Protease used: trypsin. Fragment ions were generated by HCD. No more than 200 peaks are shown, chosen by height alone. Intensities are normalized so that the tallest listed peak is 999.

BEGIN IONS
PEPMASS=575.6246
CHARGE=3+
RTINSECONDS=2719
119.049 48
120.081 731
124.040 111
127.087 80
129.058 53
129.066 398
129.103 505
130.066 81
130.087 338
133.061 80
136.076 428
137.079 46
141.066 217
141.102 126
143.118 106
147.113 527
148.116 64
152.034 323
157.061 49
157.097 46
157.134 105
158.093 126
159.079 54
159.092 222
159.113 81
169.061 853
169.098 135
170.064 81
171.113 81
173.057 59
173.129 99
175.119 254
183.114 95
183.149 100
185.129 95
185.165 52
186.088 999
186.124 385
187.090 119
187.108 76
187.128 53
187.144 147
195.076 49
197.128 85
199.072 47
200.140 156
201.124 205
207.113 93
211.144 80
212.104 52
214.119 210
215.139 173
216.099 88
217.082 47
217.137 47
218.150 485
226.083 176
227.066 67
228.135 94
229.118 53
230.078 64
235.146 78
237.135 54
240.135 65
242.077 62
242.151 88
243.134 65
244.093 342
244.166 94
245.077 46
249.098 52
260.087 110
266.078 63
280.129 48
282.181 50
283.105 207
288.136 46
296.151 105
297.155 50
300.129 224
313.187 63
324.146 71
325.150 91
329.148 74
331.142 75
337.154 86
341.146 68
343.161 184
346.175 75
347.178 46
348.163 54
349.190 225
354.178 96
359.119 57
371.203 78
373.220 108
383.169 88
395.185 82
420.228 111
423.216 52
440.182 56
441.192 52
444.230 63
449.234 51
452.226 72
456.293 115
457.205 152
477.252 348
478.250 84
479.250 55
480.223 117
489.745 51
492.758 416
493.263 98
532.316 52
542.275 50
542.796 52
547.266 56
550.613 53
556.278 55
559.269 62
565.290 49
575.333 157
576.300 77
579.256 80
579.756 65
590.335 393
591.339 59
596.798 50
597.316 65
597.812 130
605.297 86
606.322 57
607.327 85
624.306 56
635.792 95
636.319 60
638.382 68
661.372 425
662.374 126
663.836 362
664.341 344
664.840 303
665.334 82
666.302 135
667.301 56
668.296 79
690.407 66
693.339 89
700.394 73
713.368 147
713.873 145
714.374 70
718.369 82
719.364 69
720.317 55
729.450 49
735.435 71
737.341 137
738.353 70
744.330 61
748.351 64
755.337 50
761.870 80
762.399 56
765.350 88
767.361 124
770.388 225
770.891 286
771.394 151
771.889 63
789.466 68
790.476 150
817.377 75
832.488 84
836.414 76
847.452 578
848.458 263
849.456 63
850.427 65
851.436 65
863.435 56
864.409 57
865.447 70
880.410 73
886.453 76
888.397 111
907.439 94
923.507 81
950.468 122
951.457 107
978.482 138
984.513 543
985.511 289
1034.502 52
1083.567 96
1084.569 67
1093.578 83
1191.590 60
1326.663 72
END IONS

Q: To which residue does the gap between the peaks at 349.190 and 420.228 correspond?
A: The gap amounts to 71.038; the matching residue is alanine (A) at residue mass 71.037.

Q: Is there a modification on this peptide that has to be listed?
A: No.

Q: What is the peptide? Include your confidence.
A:
#1 GQNVDQVHWAIGAMAK [99%]

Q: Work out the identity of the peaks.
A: b2 (186.088); b2-NH3 (169.061); y8 (847.452); y9 (984.513); y1 (147.113); y1-H2O (129.103); y2 (218.150); y7 (661.372); y9++ (492.758); int. GA (129.066); y6 (590.335); int. NV-CO (186.124); y12++ (663.836); y5 (477.252); y12++ M+1 (664.341); int. DQ (244.093); y1-NH3 (130.087); y12++ M+2 (664.840); y9 M+1 (985.511); y14++ M+1 (770.891); y8 M+1 (848.458); y14++ (770.388); y3 (349.190); b3 (300.129); W immonium (159.092); int. NV (214.119); b3-NH3 (283.105); y2-NH3 (201.124); int. VDQ (343.161); y2-H2O (200.140); int. QNVD (457.205); y14++ M+2 (771.394); y13++ (713.368); y13++ M+1 (713.873); y11-NH3++ (597.812); a2 (158.093); y7 M+1 (662.374); b2 M+1 (187.090); int. DQVH (480.223); y4 (420.228); int. IG-CO (143.118); int. AI-CO (157.134); int. HW-CO (296.151); y9++ M+1 (493.263); int. AI (185.129); int. QV (228.135); int. DQ-CO (216.099); int. AIG (242.151); int. HWA (395.185); int. IG (171.113); b2-NH3 M+1 (170.064); int. GAMA (331.142); int. NVD (329.148); y12 (1326.663); int. HW (324.146); y13++ M+2 (714.374); y1 M+1 (148.116); y8 M+2 (849.456); int. AIGA (313.187); y14++ M+3 (771.889); y6 M+1 (591.339); y11++ (606.322); int. VH (237.135); int. NV-CO M+1 (187.128); int. VHW (423.216); int. HW-CO M+1 (297.155)

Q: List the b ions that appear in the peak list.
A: b2 and b3.

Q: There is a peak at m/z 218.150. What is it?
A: Peak at m/z 218.150, assigned y2: the last 2 residues (AK), charge 1+.

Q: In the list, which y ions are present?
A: y1, y2, y3, y4, y5, y6, y7, y8, y9, y11, y12, y13 and y14.